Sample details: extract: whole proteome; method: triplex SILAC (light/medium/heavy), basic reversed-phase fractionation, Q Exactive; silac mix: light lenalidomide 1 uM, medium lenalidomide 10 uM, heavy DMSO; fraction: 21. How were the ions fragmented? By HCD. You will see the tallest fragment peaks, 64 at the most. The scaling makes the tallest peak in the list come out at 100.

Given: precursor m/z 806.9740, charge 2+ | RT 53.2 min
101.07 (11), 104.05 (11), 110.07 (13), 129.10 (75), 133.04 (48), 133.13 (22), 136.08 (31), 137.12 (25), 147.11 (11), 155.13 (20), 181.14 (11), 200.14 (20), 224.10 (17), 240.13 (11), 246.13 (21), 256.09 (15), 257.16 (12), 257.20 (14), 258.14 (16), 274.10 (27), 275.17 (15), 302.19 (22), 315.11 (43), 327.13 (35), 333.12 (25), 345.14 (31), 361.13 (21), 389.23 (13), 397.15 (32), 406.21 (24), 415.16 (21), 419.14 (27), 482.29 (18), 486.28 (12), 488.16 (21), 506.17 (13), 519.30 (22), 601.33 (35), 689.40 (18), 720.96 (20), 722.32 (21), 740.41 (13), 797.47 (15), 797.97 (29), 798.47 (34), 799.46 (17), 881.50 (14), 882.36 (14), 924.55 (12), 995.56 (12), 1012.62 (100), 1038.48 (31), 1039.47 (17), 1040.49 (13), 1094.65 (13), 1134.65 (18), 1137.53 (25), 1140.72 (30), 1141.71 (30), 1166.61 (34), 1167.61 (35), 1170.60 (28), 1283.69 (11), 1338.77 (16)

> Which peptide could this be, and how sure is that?
GDTAKKPIIGILMQK
Confidence in the match: almost certain
Competing matches: none close

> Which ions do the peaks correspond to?
1012.62 y9 | 129.10 y1-H2O | 327.13 b4-H2O | 601.33 b6 | 798.47 prec-NH3++ | 345.14 b4 | 1141.71 y10 13C | 1140.72 y10 | 797.97 prec-H2O++ | 274.10 b3 | 406.21 y3 | 519.30 y4 | 720.96 y13++ | 689.40 y6 | 1338.77 b13 | 258.14 y2-NH3 | 256.09 b3-H2O | 275.17 y2 | 1094.65 b11 | 924.55 b9 | 257.16 y2-H2O | 104.05 M immonium | 147.11 y1 | 101.07 Q immonium

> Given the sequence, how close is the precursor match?
The m/z should be 806.9764 in theory, so the error is -2.9 ppm.

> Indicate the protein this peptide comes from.
Gamma-glutamyl hydrolase (GGH, Q92820), residues 28 to 42.

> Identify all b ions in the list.
b3, b4, b6, b9, b11 and b13.

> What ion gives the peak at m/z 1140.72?
The ion y10 accounts for m/z 1140.72: the last 10 residues (KPIIGILMQK), charge 1+.